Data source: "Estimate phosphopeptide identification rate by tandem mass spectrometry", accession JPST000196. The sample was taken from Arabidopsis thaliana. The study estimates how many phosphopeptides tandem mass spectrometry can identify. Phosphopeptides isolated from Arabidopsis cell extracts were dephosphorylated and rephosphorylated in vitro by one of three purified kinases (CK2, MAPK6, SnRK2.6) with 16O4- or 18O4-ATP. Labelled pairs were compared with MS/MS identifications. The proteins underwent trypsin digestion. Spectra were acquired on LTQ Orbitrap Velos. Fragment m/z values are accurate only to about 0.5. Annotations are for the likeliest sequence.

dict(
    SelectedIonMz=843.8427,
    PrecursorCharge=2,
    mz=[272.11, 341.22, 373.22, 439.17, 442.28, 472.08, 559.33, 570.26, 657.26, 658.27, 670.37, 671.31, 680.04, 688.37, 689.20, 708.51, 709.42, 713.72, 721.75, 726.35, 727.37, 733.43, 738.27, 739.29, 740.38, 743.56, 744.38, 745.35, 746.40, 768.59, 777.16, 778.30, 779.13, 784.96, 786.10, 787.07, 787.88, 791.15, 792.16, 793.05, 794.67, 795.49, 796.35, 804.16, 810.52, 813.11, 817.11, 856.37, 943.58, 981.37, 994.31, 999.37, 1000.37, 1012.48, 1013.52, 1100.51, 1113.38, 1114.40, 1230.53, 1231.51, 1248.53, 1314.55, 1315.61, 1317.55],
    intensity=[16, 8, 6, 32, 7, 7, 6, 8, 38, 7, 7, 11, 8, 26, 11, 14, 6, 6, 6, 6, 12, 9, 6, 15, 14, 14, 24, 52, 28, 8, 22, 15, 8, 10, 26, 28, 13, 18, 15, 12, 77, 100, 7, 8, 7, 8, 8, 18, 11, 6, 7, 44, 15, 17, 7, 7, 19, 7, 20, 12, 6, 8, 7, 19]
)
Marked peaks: 439.17 [y3 +S[Phospho]PR], 570.26 [y4 +M], 657.26 [y5 +S], 999.37 [y9], 1113.38 [y10 +N], 1314.55 [y12 +SN], 708.51 [y13 2+ +T], 373.22 [b4], 688.37 [b7 +SNN], 856.37 [b9 +PA], 1248.53 [b13], 341.22 [y3-H3PO4], 472.08 [y4-H3PO4], 559.33 [y5-H3PO4], 726.35 [y6-H2O], 733.43 [y7-H3PO4], 981.37 [y9-H2O], 738.27 [y15-H3PO4 2+], 442.28 [b5-H2O], 670.37 [b7-H2O], 671.31 [b7-NH3], 1012.48 [b11-H2O], 1100.51 [b12-NH3], 1230.53 [b13-H2O], 272.11 [b3 or y2], 1317.55 [b14-H3PO4 or y13-H3PO4], 794.67 [parent-H3PO4 2+], 658.27 [y5 13C], 689.20 [b7 13C], 1000.37 [y9 13C], 1114.40 [y10 13C], 1315.61 [y12 13C]
Top hit: [Acetyl]-ASATSNNPASSSMS[Phospho]PR
Match probability: 0.99
Mods: acetylation on the N-terminus and phosphorylation on S14 | Formula: C62H104N21O30PS | Precursor error: -0.5 ppm | Measured neutral mass: 1685.671 Da | Residues whose order the peaks leave open: A1-A3, S5-N6, P8-A9, S14-R16